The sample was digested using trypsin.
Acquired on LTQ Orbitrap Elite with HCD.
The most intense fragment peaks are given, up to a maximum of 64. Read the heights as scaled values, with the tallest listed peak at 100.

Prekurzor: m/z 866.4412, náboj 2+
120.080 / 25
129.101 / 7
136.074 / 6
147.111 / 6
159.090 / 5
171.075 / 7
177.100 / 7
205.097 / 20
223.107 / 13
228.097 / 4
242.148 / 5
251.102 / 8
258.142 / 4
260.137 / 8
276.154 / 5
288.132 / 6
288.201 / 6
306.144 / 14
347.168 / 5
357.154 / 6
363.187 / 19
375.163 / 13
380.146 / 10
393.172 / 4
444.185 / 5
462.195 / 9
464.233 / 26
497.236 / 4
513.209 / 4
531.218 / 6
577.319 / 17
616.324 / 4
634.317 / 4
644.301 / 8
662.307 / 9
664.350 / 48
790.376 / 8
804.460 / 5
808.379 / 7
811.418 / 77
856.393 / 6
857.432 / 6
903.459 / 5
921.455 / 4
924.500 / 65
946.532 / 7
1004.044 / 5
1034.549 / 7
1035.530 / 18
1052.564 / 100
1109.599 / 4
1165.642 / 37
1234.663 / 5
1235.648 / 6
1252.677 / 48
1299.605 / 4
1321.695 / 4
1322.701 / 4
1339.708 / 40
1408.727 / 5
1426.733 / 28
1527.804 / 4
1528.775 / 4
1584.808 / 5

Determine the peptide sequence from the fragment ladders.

Precursor m/z 866.4412, charge 2+, neutral mass 1730.868 Da.

y ions: C-terminus first, starting mass water plus a proton (19.018):
y1 147.111: +128.093 = K
y2 276.154: +129.043 = E
y3 363.187: +87.033 = S
y4 464.233: +101.046 = T
y5 577.319: +113.086 = L/I
y6 664.350: +87.031 = S
y7 811.418: +147.068 = F
y8 924.500: +113.082 = L/I
y9 1052.564: +128.064 = Q
y10 1165.642: +113.078 = L/I
y11 1252.677: +87.035 = S
y12 1339.708: +87.031 = S
y13 1426.733: +87.025 = S
y15 1584.808: +158.075 = maybe A + S, or G + T; order not shown
Last y ion to whole peptide (MH+): 147.07 = F

The b-ion series, read from the N-terminus, with a start of 1.007 (one proton):
b2 205.097: +204.090 = maybe F + G; order not shown
b3 306.144: +101.047 = T
b4 393.172: +87.028 = S
b(n) 808.379: +415.207 = a stretch of undetermined residues

Joining the ladders at b 205.097 and y 1584.808: 57.02 = G

FGTSSSLQIFSLTSEK matches; calculated mass 1730.873 Da. Note that the steps do not separate L from I.

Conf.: high, 99%
Peak assignments: 120.080 immonium F; 129.101 y1-H2O; 147.111 y1; 177.100 a2; 205.097 b2; 242.148 internal LQ; 258.142 y2-H2O; 276.154 y2; 288.132 b3-H2O; 306.144 b3; 363.187 y3; 375.163 b4-H2O; 393.172 b4; 462.195 b5-H2O; 464.233 y4; 577.319 y5; 662.307 b7-H2O; 664.350 y6; 790.376 b8-H2O; 808.379 b8; 811.418 y7; 857.432 prec-H2O²⁺; 903.459 b9-H2O; 924.500 y8; 1034.549 y9-H2O; 1035.530 y9-NH3; 1052.564 y9; 1165.642 y10; 1234.663 y11-H2O; 1235.648 y11-NH3; 1252.677 y11; 1321.695 y12-H2O; 1322.701 y12-H2O+i; 1339.708 y12; 1408.727 y13-H2O; 1426.733 y13; 1584.808 y15